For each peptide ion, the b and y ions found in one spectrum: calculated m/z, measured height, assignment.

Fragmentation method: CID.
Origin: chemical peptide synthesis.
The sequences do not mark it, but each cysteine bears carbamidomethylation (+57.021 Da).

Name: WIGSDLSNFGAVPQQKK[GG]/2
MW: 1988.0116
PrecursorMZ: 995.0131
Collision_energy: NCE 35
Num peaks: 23
389.251 4 y2
517.309 3 y3
559.251 3 b5
672.335 2 b6
742.421 100 y5
759.367 1 b7
841.489 12 y6
845.431 13 y15++
873.410 2 b8
901.973 2 y16++
912.526 4 y7
969.548 11 y8
1020.479 2 b9
1116.616 7 y9
1148.537 4 b11
1230.659 18 y10
1247.605 21 b12
1317.691 7 y11
1430.775 4 y12
1472.717 1 b14
1545.802 1 y13
1689.855 2 y15
1728.870 2 b16

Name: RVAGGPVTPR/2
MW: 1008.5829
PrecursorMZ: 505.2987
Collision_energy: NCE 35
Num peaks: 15
175.119 22 y1
256.177 9 b2
272.172 26 y2
369.716 13 b8++
373.219 9 y3
384.235 4 b4
441.257 22 b5
569.341 13 y5
626.362 9 y6
637.378 43 b7
683.383 22 y7
738.426 100 b8
754.421 65 y8
835.478 9 b9
853.489 70 y9

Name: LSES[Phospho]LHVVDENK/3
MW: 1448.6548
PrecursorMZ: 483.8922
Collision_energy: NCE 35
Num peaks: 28
147.113 6 y1
195.603 3 y3++
201.123 8 b2
253.116 4 y4++
261.156 64 y2
302.650 4 y5++
330.166 6 b3
352.185 15 y6++
374.157 71 b6++
390.198 47 y3
420.714 24 y7++
423.691 60 b7++
473.226 16 b8++
477.256 19 y8++
497.164 6 b4
505.225 25 y4
530.739 26 b9++
595.260 28 b10++
604.294 93 y5
610.248 3 b5
625.277 25 y10++
652.282 7 b11++
668.793 100 y11++
703.362 36 y6
747.307 11 b6
840.421 7 y7
846.376 4 b7
945.444 2 b8

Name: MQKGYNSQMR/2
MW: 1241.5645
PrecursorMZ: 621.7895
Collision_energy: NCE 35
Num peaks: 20
175.119 1 y1
260.106 19 b2
388.201 6 b3
428.193 2 y7++
434.218 2 y3
445.223 6 b4
469.213 2 b8++
492.240 100 y8++
521.250 11 y4
556.269 15 y9++
608.286 8 b5
635.293 15 y5
722.329 2 b6
798.356 13 y6
809.361 1 b7
855.378 100 y7
937.420 3 b8
983.473 50 y8
1068.460 3 b9
1111.531 2 y9

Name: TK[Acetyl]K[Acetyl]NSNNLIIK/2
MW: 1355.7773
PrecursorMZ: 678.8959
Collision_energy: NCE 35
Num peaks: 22
260.197 16 y2
272.160 24 b2
373.281 17 y3
442.266 28 b3
486.365 8 y4
492.759 8 b8++
543.319 6 y9++
549.301 6 b9++
556.309 8 b4
600.408 7 y5
605.843 4 b10++
628.372 10 y10++
643.341 4 b5
714.451 9 y6
757.384 2 b6
801.483 22 y7
871.427 3 b7
915.526 62 y8
984.511 12 b8
1085.631 100 y9
1097.595 17 b9
1210.679 15 b10

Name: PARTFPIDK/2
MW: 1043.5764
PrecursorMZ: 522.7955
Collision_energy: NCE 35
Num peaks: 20
147.113 1 y1
262.140 42 y2
287.161 2 b5++
325.198 6 b3
335.687 24 b6++
375.224 3 y3
392.229 4 b7++
426.246 4 b4
438.751 1 y7++
449.743 33 b8++
472.277 30 y4
474.269 4 y8++
573.314 48 b5
619.345 4 y5
670.367 4 b6
720.393 7 y6
783.451 100 b7
876.494 2 y7
898.478 97 b8
947.531 2 y8